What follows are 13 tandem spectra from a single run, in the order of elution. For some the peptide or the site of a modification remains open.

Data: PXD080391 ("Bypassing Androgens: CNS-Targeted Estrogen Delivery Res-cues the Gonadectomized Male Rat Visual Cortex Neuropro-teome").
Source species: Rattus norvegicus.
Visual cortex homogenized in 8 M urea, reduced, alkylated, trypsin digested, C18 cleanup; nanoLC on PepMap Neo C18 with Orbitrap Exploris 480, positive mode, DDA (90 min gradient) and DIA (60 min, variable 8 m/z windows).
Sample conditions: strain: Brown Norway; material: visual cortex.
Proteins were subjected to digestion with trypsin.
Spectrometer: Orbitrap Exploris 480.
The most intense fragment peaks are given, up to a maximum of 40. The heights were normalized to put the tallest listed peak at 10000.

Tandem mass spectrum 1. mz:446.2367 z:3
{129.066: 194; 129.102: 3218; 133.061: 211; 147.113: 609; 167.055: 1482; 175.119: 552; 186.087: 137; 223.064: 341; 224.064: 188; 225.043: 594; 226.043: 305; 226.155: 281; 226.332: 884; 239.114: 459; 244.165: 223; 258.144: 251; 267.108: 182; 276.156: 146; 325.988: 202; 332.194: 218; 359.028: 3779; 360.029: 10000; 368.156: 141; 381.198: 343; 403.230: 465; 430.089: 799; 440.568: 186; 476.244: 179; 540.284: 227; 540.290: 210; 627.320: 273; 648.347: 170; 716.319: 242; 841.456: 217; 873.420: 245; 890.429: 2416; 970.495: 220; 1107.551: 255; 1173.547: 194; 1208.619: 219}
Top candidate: KTHETLSHAGQK (90%)
Share of listed intensity explained: 19%
Fragment ions: 129.102 y1-18; 147.113 y1; 403.230 y4; 627.320 y6; 1107.551 y10; 258.144 y2-17; 970.495 y9; 332.194 y3; 841.456 y8; 540.290 y5

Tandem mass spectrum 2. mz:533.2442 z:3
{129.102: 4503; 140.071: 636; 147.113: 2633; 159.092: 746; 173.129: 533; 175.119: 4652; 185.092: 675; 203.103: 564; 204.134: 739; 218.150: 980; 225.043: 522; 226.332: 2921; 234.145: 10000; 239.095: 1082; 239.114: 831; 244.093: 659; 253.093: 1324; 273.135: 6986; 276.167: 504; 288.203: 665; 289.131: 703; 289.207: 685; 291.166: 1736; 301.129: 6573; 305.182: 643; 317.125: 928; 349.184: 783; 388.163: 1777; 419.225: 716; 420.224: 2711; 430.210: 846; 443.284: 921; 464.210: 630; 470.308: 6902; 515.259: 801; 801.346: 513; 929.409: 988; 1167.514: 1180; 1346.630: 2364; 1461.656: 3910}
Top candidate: ETTVTHQEAHDSSR (90%)
Share of listed intensity explained: 12%
Fragment ions: 175.119 y1; 1167.514 y10; 929.409 y8; 349.184 y3; 464.210 y4; 203.103 a2; 801.346 y7

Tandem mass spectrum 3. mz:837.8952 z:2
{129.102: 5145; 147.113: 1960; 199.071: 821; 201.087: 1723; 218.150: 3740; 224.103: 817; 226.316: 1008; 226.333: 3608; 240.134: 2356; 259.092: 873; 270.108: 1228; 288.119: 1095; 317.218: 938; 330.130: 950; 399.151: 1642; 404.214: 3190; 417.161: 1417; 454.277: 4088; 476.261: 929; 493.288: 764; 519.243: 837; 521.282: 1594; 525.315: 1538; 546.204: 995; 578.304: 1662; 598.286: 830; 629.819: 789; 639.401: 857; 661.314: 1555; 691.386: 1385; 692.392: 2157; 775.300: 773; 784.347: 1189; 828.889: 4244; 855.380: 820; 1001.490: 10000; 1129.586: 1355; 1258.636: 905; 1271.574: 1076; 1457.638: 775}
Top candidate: ESAEEKPKDAADGEAK (99%)
Share of listed intensity explained: 64%
Fragment ions: 1001.490 y10; 129.102 y1-18; 828.889 prec-18^2; 218.150 y2; 404.214 y4; 147.113 y1; 201.087 internal AE; 399.151 b4-18; 661.314 y7; 417.161 b4; 1129.586 y11; 270.108 b3-18; 288.119 b3; 1271.574 b12; 546.204 b5; 330.130 internal AEE; 1258.636 y12; 259.092 internal EE; 519.243 y5; 598.286 internal PKDAAD; 199.071 b2-18; 629.819 y12^2; 1457.638 b14

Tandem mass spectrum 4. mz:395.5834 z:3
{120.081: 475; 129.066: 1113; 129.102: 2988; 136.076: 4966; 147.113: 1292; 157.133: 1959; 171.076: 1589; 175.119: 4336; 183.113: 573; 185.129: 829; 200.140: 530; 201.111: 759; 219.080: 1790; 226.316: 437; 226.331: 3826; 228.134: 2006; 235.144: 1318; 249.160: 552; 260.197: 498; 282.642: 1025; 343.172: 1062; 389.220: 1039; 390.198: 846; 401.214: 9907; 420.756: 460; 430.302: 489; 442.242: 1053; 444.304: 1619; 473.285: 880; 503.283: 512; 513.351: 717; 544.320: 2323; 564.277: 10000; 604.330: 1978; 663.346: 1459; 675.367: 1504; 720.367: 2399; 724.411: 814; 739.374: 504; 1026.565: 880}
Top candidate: KAAKNEIGILK (90%)
Share of listed intensity explained: 9%
Fragment ions: 129.102 y1-18; 147.113 y1; 183.113 b2-17; 200.140 b2; 260.197 y2; 430.302 y4
Probably co-isolated: AGVYPER (2+), giving 129.066 b2; 175.119 y1; 228.134 b3; 401.214 y3; 564.277 y4; 663.346 y5; 720.367 y6

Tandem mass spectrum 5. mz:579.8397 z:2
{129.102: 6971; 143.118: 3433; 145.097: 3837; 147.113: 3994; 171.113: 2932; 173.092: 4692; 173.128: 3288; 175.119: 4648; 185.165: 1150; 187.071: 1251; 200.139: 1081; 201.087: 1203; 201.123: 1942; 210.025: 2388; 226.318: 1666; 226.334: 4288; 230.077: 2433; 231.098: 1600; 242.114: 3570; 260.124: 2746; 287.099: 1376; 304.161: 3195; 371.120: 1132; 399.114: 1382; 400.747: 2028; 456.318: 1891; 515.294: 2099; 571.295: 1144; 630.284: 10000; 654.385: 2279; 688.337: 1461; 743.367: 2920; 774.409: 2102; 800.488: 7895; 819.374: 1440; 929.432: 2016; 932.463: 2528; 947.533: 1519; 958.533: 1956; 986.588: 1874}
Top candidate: TASVPKVETVK (90%)
Share of listed intensity explained: 36%
Fragment ions: 800.488 y7; 129.102 y1-18; 173.092 b2; 147.113 y1; 145.097 a2; 242.114 b3-18; 260.124 b3; 654.385 internal PKVETV; 400.747 y7^2; 986.588 y9
Probably co-isolated: DNGELPNDER (2+), giving 175.119 y1; 230.077 b2; 287.099 b3; 304.161 y2; 630.284 y5; 743.367 y6; 929.432 y8

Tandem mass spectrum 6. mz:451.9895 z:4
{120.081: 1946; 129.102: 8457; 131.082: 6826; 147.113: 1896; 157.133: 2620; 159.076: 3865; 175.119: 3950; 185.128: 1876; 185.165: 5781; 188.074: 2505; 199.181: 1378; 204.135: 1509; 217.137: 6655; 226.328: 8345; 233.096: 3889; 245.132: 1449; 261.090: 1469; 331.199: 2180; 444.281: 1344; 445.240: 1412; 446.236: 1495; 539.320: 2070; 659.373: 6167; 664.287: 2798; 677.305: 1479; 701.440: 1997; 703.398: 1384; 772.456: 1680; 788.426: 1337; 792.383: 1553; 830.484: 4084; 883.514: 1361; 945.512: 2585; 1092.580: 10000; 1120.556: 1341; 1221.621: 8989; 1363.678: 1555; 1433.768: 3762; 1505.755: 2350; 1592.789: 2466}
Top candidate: VLSAADKTNIKNC[Carbamidomethyl]WGK (99%)
Share of listed intensity explained: 23%
Fragment ions: 129.102 y1-18; 185.165 a2; 664.287 y5; 1592.789 y14; 1505.755 y13; 147.113 y1; 1363.678 y11; 792.383 y6; 204.135 y2; 1120.556 y9
Probably co-isolated: MEFDEKELRR (3+), giving 175.119 y1; 261.090 b2; 701.440 y5; 830.484 y6; 945.512 y7; 1092.580 y8; 1221.621 y9

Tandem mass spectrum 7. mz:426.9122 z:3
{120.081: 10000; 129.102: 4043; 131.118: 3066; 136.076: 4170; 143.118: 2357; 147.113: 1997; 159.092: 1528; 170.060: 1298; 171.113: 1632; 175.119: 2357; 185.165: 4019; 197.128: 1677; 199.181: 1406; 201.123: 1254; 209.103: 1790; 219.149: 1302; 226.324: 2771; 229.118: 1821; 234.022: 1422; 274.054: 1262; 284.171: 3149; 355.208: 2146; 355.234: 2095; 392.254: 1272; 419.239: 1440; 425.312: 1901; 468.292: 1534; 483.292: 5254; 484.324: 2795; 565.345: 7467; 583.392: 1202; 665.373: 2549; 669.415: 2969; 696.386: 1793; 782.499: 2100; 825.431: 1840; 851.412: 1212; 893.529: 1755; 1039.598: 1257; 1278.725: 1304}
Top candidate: LQLVEMPLAHK (99%)
Share of listed intensity explained: 29%
Fragment ions: 565.345 y5; 129.102 y1-18; 284.171 y2; 355.208 y3; 355.234 b3; 147.113 y1; 825.431 y7; 696.386 y6; 468.292 y4; 419.239 internal PLAH; 1278.725 prec

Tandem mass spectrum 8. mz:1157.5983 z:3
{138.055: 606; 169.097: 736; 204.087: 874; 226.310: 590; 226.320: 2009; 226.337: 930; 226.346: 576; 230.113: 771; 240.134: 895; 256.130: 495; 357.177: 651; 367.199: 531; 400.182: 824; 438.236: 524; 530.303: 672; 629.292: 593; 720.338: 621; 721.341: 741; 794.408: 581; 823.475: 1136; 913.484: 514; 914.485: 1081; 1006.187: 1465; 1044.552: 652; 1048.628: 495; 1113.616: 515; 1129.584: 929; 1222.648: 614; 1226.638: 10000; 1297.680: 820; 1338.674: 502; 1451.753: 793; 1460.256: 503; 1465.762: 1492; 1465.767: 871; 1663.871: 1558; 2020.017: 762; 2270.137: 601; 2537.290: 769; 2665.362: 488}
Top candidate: TQPSSQPLQSGQVLPSATPTPAAPPTSQQELQAK (90%)
Share of listed intensity explained: 57%
Fragment ions: 1226.638 y11; 1663.871 y16; 1465.762 y14; 1129.584 y10; 240.134 internal PAA; 400.182 internal QPSS; 1297.680 y12; 1451.753 b14; 230.113 b2; 2020.017 y20; 169.097 internal PA; 357.177 internal PSAT; 629.292 b6; 367.199 internal PTPA; 438.236 internal PTPAA; 913.484 y8-18; 1338.674 b13; 256.130 internal PSA

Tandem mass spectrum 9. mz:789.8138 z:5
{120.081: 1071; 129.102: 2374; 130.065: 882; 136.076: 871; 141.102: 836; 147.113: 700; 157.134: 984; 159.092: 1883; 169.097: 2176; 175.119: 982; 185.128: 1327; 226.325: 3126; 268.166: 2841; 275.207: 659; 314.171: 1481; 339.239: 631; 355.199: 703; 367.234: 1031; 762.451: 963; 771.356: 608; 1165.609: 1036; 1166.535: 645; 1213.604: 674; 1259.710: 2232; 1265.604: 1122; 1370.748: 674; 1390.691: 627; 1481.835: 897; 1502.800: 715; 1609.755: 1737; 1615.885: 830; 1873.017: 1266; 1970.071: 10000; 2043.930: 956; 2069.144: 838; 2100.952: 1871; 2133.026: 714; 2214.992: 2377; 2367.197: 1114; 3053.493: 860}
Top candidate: INNAHTIGC[Carbamidomethyl]NAVSWAPAVVPGSLIDQPSGQKPNYIKK (90%)
Share of listed intensity explained: 61%
Fragment ions: 1970.071 y18; 268.166 internal PAV; 129.102 y1-18; 1259.710 y11; 169.097 internal AP; 159.092 imm W; 1609.755 b15; 1873.017 y17; 1265.604 b12; 367.234 internal PAVV; 762.451 y6; 136.076 imm Y; 2069.144 y19; 141.102 internal AP-28; 1615.885 y14; 1502.800 y13; 355.199 internal PGSL; 147.113 y1; 1370.748 y12-17; 275.207 y2; 1166.535 b11

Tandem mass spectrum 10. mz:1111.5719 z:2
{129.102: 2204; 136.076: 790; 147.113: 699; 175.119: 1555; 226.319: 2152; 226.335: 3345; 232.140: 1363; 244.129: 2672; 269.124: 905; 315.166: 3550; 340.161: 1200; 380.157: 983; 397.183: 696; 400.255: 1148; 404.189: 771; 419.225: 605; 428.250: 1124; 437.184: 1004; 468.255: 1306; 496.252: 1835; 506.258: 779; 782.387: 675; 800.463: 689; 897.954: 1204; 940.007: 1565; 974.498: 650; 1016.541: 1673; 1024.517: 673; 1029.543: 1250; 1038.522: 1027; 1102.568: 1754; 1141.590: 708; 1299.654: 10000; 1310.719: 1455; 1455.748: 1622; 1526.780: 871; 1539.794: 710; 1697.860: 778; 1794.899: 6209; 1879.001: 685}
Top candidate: SGVALPGNAGVPADSEAGLLEAAR (90%)
Share of listed intensity explained: 61%
Fragment ions: 1299.654 y13; 1794.899 y19; 315.166 b4; 244.129 b3; 496.252 internal PGNAGV; 1102.568 prec-18^2; 1016.541 y10; 1455.748 y15; 175.119 y1; 897.954 y19^2; 340.161 internal PGNA; 400.255 a5; 428.250 b5; 269.124 internal PGN; 1526.780 y16; 1697.860 y18; 397.183 internal PGNAG; 800.463 y8
Probably co-isolated: IYC[Carbamidomethyl]VAC[Carbamidomethyl]QELDSDVDKDNPALNAQAALSQAR (3+), giving 437.184 b3; 1029.543 y10; 1310.719 y13; 1539.794 y15

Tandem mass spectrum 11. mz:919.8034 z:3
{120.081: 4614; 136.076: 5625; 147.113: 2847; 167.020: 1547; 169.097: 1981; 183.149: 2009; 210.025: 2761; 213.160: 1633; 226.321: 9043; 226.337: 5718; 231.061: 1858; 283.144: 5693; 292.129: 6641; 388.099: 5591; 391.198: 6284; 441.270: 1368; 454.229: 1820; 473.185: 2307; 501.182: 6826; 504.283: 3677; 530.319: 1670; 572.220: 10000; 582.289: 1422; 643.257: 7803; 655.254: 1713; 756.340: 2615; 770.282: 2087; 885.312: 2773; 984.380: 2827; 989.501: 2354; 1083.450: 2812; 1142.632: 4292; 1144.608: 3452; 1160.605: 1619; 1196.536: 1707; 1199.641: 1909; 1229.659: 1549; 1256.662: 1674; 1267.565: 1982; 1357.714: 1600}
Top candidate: FYQDLKDRDVTFSPATIEEELIK (60%)
Fragment ions: 283.144 a2; 136.076 imm Y; 120.081 imm F; 1142.632 y10; 147.113 y1; 1229.659 y11
Probably co-isolated: TTAGSYSSPPAAPYSTLQAPALSVTGPITANSEQIAR (4+), giving 989.501 y9; 1199.641 y11; 1256.662 y12; 1357.714 y13

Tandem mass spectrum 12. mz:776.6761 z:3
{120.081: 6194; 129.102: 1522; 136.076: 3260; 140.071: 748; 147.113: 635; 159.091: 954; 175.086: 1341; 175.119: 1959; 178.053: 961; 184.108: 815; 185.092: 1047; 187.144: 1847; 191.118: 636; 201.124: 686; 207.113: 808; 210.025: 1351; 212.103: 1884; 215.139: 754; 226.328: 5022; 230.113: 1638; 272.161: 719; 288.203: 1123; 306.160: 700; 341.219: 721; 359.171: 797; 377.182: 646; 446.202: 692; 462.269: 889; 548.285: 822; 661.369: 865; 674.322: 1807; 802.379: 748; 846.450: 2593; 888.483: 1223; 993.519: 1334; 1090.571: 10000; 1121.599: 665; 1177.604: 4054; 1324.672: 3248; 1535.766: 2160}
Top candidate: AFEDWLNDDLGSYQGAQENR (60%)
Fragment ions: 120.081 imm F; 136.076 imm Y; 175.119 y1; 674.322 y6; 159.091 imm W; 802.379 y7; 191.118 a2
Probably co-isolated: QTFSPFGQIMEIR (2+), giving 230.113 b2; 288.203 y2; 377.182 b3; 548.285 y4; 661.369 y5; 846.450 y7; 993.519 y8; 1090.571 y9; 1177.604 y10; 1324.672 y11

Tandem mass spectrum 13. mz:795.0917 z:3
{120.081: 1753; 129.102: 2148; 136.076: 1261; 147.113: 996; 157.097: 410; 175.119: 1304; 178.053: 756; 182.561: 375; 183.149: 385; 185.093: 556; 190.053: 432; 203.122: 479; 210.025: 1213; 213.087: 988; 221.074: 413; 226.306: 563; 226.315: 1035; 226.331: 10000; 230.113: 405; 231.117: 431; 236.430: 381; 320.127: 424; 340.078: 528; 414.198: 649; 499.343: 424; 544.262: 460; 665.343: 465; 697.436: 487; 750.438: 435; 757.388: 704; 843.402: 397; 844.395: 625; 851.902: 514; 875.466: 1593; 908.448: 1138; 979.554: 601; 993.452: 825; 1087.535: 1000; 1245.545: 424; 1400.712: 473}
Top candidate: FRTIDIEPDIEALLSKQPSNP (90%)
Share of listed intensity explained: 21%
Fragment ions: 120.081 imm F; 875.466 b7; 1087.535 b9; 213.087 y2-17; 757.388 y7; 414.198 y4; 1400.712 b12; 665.343 b11^2; 230.113 y2